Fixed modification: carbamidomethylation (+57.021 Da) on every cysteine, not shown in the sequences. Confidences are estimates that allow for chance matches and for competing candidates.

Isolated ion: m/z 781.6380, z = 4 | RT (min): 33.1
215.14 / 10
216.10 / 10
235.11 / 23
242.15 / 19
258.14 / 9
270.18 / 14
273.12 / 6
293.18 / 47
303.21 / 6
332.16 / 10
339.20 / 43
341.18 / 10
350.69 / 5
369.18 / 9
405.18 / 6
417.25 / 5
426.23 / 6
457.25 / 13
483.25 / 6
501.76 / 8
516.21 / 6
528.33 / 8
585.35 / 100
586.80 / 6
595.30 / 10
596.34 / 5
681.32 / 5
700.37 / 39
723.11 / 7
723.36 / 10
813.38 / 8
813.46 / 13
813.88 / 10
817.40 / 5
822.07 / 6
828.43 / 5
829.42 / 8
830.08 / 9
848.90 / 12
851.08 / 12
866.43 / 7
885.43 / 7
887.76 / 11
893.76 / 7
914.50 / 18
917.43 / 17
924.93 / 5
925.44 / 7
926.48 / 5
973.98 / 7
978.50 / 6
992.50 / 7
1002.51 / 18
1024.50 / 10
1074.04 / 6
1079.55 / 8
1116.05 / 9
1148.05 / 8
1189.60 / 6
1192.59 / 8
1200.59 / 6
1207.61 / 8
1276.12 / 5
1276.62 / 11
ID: YAPIQSGIM[+15.9949]VTIHAYTGDQM[+15.9949]TLDGPQRK, very strong
Formula: C135H215N37O44S2 | Theoretical neutral mass: 3122.5165 Da | Explained intensity: 74% | Cleavages seen: 19 of 27 | Protein match: Glyceraldehyde-3-phosphate dehydrogenase (gap, C7GDN3) | Location: 168-195 | Precursor neutral mass: 3122.523 Da | Order not shown by the fragments: Y1-A2, G7-M9, Y15-T16, G17-D18, Q19-M20, P25-Q26, R27-K28
Annotated peaks:
int(TI): 215.14
int(QS): 216.10
b2: 235.11
int(IQ): 242.15
int(SGI): 258.14
int(QSG): 273.12
y5 2+: 293.18
y2: 303.21
b3: 332.16
int(PIQ): 339.20
y6 2+: 350.69
int(SGIM[+15.9949]): 405.18
int(PIQS): 426.23
int(PIQSG): 483.25
y4: 528.33
y5: 585.35
y10-NH3 2+: 586.80
y10 2+: 595.30
int(PIQSGI): 596.34
y12 2+: 681.32
y6: 700.37
y26 4+: 723.11
y26 4+ isotope: 723.36
y14 2+: 813.38
y7: 813.46
y14 2+ isotope: 813.88
y22 3+: 822.07
y15 2+: 848.90
y23 3+: 851.08
y16-CH4SO 2+: 885.43
y24 3+: 893.76
y8: 914.50
y16 2+: 917.43
y17 2+: 973.98
y18-CH4SO 2+: 992.50
y18 2+: 1024.50
y19 2+: 1074.04
y10: 1189.60
y23 2+: 1276.12
y23 2+ isotope: 1276.62

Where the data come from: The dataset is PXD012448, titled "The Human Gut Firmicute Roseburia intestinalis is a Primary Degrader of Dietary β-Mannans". organism=Roseburia intestinalis L1-82. Sample details: strain: L1-82; genome: PRJNA30005; medium: YCFA with 0.5% glucose; time: mid-exponential phase. Peptides were generated by digestion with trypsin. The instrument was Q Exactive, and the fragmentation method was HCD.